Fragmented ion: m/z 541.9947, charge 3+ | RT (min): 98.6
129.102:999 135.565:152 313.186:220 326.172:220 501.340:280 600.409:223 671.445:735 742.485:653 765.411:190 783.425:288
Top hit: LKPLDESVAAVAAIVK
Estimated probability: 90%
Elemental formula: C74H130N18O22
Monoisotopic mass: 1622.9607 Da
Precursor error: +1.0 ppm
Intensity explained: 96%
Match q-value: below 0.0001
Neutral mass: 1622.962 Da
Residues whose order the peaks leave open: L1-S7, A12-K16
Annotation: [(129.102, "y1-H2O"), (313.186, "internal AAVA"), (326.172, "internal PLD"), (501.340, "y5"), (600.409, "y6"), (671.445, "y7"), (742.485, "y8"), (765.411, "b7-H2O"), (783.425, "b7")]

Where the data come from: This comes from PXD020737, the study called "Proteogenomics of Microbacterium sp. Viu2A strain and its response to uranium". The sample derives from Microbacterium sp. Digestion was done with trypsin. Spectra from Q Exactive HF.